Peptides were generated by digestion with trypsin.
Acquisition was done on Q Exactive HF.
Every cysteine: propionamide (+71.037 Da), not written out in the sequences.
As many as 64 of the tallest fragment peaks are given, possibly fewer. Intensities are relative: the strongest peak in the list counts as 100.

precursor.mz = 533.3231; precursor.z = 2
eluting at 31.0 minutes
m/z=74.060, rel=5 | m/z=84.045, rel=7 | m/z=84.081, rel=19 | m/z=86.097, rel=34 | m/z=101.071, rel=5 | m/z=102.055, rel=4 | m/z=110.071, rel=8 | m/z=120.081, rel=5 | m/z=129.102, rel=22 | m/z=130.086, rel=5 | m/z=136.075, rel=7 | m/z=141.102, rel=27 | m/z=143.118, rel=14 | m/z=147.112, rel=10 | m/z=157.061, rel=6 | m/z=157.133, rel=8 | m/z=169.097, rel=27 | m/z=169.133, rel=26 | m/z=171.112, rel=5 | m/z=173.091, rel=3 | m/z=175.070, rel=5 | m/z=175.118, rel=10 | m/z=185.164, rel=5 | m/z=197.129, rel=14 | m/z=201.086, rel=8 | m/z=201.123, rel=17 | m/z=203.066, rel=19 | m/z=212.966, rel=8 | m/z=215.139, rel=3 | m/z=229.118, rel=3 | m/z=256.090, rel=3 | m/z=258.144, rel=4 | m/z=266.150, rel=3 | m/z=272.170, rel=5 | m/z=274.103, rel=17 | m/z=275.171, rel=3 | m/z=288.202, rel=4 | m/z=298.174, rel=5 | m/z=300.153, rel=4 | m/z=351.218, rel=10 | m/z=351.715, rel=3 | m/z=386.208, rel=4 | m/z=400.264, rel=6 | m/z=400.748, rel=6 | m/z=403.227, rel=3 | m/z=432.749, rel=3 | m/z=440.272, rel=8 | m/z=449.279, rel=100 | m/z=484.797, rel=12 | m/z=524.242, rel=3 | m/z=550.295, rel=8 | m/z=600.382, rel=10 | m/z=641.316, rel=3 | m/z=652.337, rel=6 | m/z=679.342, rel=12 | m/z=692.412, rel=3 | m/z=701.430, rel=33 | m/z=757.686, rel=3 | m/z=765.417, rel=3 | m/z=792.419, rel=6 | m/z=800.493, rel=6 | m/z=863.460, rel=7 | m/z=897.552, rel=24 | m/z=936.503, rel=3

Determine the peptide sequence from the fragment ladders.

The precursor appears at m/z 533.3231 with charge 2+; its neutral mass is 1064.632 Da.

y series | from C-terminus | start H2O + H+ (19.018):
y1 175.118: +156.100 = R
y2 272.170: +97.052 = P
y3 400.264: +128.094 = K
y5 600.382: +200.118 = a gap that could be L/I + S, or T + V
y6 701.430: +101.048 = T
y7 800.493: +99.063 = V
y8 897.552: +97.059 = P
Last y ion to whole peptide (MH+): 168.09 = a gap that could be A + P

b ladder as read from the N-terminus, with a proton (1.007) as the base:
b2 169.097: +168.090 = a gap that could be A + P
b3 266.150: +97.053 = P

Result: <168.090>PVT<200.118>KPR, incomplete where a mass is shown.

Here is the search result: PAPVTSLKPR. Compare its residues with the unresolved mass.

168.090 Da is PA, whose residues add up to 168.090.
200.118 Da is SL, whose residues add up to 200.116.
Peptide mass: 1064.634 Da (calculated).

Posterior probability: 0.99
Marked peaks: 175.118 = y1; 272.170 = y2; 400.264 = y3; 600.382 = y5; 701.430 = y6; 351.218 = y6^2; 800.493 = y7; 400.748 = y7^2; 897.552 = y8; 449.279 = y8^2; 484.797 = y9^2; 169.097 = b2; 266.150 = b3; 440.272 = y8-H2O^2; 141.102 = a2; 169.133 = int. PV-CO; 197.129 = int. PV; 201.123 = int. VT; 298.174 = int. PVT; 74.060 = imm(T); 84.081 = imm(K-NH3); 86.097 = imm(L/I)